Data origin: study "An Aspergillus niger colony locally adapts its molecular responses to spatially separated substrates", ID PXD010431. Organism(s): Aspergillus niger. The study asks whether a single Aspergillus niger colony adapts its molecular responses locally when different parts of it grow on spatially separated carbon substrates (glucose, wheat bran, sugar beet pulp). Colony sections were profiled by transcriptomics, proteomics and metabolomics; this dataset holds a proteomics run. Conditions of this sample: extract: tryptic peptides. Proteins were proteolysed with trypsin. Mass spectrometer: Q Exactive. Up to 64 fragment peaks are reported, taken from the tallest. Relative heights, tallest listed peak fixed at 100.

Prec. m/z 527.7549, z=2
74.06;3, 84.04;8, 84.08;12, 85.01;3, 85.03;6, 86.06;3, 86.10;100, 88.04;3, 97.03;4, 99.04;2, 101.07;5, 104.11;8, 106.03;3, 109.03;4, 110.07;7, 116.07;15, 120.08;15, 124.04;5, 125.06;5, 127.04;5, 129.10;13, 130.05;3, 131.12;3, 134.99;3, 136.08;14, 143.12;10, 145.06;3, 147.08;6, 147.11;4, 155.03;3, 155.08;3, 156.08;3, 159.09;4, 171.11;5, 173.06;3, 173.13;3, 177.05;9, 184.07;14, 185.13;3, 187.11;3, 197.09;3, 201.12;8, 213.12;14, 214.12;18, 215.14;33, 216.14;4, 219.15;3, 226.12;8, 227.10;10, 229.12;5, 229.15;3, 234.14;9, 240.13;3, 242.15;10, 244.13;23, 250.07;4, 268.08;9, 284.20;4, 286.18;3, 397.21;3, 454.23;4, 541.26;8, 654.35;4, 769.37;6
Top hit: DGIDISGYSK
Confidence: 98%
Modified residues: none
Chemical formula: C45H71N11O18
Mass error: -2.5 ppm
Cleavages seen: 8 of 9
Observed mass: 1053.495 Da
Cleavage: one end was not made by the enzyme
Order taken from the database: D1-G2
Peak annotations: 84.08 -> imm K-NH3; 86.10 -> imm L/I; 88.04 -> a1+; 129.10 -> y1-H2O+; 136.08 -> imm Y; 145.06 -> a2+; 147.11 -> y1+; 173.06 -> b2+; 216.14 -> y2-H2O+; 234.14 -> y2+; 397.21 -> y3+; 454.23 -> y4+; 541.26 -> y5+; 654.35 -> y6+; 769.37 -> y7+